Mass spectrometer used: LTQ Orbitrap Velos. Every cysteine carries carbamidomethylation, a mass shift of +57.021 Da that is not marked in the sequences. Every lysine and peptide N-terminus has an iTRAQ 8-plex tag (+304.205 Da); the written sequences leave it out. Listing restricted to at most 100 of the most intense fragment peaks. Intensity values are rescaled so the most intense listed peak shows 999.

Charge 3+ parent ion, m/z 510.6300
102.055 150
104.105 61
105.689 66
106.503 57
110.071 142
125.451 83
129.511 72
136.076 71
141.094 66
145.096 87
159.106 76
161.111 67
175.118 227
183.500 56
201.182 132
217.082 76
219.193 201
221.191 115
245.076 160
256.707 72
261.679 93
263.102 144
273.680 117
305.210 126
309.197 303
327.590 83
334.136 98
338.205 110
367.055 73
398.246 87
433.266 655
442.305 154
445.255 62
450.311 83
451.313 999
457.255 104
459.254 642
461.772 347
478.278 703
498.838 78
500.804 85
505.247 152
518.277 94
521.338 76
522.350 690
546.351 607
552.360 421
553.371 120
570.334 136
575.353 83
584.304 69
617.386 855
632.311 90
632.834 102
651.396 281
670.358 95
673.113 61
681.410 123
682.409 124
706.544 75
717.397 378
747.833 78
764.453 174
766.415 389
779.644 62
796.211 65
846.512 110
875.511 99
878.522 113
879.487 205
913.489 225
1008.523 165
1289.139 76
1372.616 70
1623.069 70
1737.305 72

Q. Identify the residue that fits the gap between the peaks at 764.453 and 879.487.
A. With a residue mass of 115.027, aspartate (D) matches the gap of 115.034.

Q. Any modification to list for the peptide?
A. No, none to report.

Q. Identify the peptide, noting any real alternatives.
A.
1) QIAFDEAK 99%

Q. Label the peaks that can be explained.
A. 102.055 -> Imm-E; 261.679 -> y2²⁺; 305.210 -> cleaved tag; 334.136 -> int AFD; 433.266 -> b1; 451.313 -> y1; 457.255 -> y5²⁺; 522.350 -> y2; 546.351 -> b2; 617.386 -> b3; 651.396 -> y3; 764.453 -> b4; 766.415 -> y4; 879.487 -> b5; 913.489 -> y5; 1008.523 -> b6

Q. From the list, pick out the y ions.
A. y1, y2, y3, y4 and y5.

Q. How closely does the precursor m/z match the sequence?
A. The calculated value is m/z 510.6310, and the resulting error is -1.9 ppm.

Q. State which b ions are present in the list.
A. b1, b2, b3, b4, b5 and b6.